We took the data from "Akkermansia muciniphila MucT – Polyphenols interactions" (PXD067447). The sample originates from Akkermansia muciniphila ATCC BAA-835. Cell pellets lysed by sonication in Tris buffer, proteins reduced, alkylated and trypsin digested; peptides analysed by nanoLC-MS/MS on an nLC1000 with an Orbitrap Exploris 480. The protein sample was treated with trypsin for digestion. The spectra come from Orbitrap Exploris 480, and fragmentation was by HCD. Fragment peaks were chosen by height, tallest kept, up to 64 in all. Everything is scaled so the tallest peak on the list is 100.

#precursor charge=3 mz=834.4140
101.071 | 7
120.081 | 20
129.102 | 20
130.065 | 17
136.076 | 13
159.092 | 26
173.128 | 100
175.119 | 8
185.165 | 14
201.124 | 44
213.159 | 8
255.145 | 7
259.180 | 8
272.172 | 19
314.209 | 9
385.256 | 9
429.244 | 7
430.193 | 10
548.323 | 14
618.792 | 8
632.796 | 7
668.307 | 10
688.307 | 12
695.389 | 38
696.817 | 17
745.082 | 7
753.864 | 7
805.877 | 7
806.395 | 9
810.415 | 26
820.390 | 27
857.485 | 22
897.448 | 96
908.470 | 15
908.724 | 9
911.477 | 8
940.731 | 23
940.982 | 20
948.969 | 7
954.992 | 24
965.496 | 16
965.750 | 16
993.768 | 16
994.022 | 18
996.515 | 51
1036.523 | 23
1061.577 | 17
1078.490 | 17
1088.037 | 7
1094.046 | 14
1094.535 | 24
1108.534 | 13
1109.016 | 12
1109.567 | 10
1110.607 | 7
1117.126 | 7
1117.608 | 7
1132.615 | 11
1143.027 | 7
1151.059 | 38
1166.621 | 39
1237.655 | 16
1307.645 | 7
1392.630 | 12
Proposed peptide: SLNDYSNRQWAGLVSDFYLPR
P(correct): 99%
Modifications: none; Formula: C113H165N31O34; Calculated mass: 2500.2135 Da; Matched intensity: 64%; Taxon: Akkermansia muciniphila; Precursor neutral mass: 2500.220 Da; Order taken from the database: S1-L2, N7-Q9
Ion assignments:
101.071 | 7 (imm Q)
120.081 | 20 (imm F)
129.102 | 20 (unknown)
130.065 | 17 (unknown)
136.076 | 13 (imm Y)
159.092 | 26 (imm W)
173.128 | 100 (a2)
175.119 | 8 (y1)
185.165 | 14 (int(LV-CO))
201.124 | 44 (b2)
213.159 | 8 (int(LV))
255.145 | 7 (y2-NH3)
259.180 | 8 (unknown)
272.172 | 19 (y2)
314.209 | 9 (unknown)
385.256 | 9 (y3)
429.244 | 7 (unknown)
430.193 | 10 (b4)
548.323 | 14 (y4)
618.792 | 8 (unknown)
632.796 | 7 (b10++)
668.307 | 10 (b11++)
688.307 | 12 (b12-NH3++)
695.389 | 38 (y5)
696.817 | 17 (b12++)
745.082 | 7 (unknown)
753.864 | 7 (unknown)
805.877 | 7 (unknown)
806.395 | 9 (unknown)
810.415 | 26 (y6)
820.390 | 27 (unknown)
857.485 | 22 (unknown)
897.448 | 96 (y7)
908.470 | 15 (unknown)
908.724 | 9 (unknown)
911.477 | 8 (y15++)
940.731 | 23 (unknown)
940.982 | 20 (unknown)
948.969 | 7 (unknown)
954.992 | 24 (y16++)
965.496 | 16 (unknown)
965.750 | 16 (unknown)
993.768 | 16 (unknown)
994.022 | 18 (unknown)
996.515 | 51 (y8)
1036.523 | 23 (y17++)
1061.577 | 17 (unknown)
1078.490 | 17 (b9)
1088.037 | 7 (unknown)
1094.046 | 14 (y18++)
1094.535 | 24 (unknown)
1108.534 | 13 (unknown)
1109.016 | 12 (unknown)
1109.567 | 10 (unknown)
1110.607 | 7 (unknown)
1117.126 | 7 (unknown)
1117.608 | 7 (unknown)
1132.615 | 11 (unknown)
1143.027 | 7 (unknown)
1151.059 | 38 (y19++)
1166.621 | 39 (y10)
1237.655 | 16 (y11)
1307.645 | 7 (unknown)
1392.630 | 12 (b12)
Probable second peptide in the scan: TVLVEWDETSPRPYSRLNLIQGTLGTLAGFPTRVAGEK/5 at m/z 835.25, with 314.209 b3; 857.485 y8; 1061.577 y10; 1132.615 y11